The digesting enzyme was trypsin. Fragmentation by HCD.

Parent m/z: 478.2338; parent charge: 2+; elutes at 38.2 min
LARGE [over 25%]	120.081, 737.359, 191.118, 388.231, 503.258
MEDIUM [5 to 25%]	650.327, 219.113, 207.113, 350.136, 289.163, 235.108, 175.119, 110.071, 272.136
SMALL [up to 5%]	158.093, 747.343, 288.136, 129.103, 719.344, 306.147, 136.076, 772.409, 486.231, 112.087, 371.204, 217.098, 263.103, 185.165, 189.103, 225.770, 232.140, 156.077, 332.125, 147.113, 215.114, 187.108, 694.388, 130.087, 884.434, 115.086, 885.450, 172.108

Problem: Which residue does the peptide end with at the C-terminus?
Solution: The residue is arginine (R).

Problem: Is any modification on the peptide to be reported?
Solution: No modification to report.

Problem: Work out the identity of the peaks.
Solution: 175.119 (y1+ +R), 232.140 (y2+ +G), 289.163 (y3+ +G), 388.231 (y4+ +V), 503.258 (y5+ +D), 650.327 (y6+ +F), 737.359 (y7+ +S), 884.434 (y8+ +F), 219.113 (b2+ +AF), 306.147 (b3+ +S), 158.093 (y1-NH3+), 215.114 (y2-NH3+), 272.136 (y3-NH3+), 371.204 (y4-NH3+), 486.231 (y5-NH3+), 719.344 (y7-H2O+), 288.136 (b3-H2O+), 191.118 (a2+), 207.113 (int(FS-CO)), 217.098 (int(FS-H2O)), 235.108 (int(FS)), 263.103 (int(FD)), 332.125 (int(SFD-H2O)), 350.136 (int(SFD)), 112.087 (immonium R-NH3), 120.081 (immonium F)

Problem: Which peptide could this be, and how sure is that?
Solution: AFSFDVGGR (confident)